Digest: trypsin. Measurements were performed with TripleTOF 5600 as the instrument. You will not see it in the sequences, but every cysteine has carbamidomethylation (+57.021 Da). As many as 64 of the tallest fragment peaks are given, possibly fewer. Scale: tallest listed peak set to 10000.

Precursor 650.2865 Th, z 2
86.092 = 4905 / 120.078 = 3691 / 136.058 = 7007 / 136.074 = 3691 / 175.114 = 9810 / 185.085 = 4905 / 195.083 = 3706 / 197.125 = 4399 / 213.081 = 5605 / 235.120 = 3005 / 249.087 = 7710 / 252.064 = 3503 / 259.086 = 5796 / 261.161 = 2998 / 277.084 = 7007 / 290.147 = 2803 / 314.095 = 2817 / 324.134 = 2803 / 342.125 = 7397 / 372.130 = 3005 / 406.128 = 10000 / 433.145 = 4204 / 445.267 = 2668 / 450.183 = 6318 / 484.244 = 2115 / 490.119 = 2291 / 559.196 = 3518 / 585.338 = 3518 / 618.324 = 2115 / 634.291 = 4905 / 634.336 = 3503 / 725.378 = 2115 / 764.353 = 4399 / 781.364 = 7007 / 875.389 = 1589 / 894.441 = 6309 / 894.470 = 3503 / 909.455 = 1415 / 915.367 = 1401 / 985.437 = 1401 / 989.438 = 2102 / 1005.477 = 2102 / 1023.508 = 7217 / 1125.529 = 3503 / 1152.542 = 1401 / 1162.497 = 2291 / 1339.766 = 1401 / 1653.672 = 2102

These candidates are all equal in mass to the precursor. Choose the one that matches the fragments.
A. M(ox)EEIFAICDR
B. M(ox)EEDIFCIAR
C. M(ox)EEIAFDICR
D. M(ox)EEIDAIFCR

Answer: A

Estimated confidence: near certain, 99%
Interpreted peaks: 290.147 (y(2)) | 450.183 (y(3)) | 634.291 (y(5)) | 781.364 (y(6)) | 894.441 (y(7)) | 1023.508 (y(8)) | 1152.542 (y(9)) | 277.084 (b(2)) | 406.128 (b(3)) | 433.145 (y(3)-NH3) | 764.353 (y(6)-NH3) | 1005.477 (y(8)-H2O) | 249.087 (a(2)) | 120.078 (immonium F)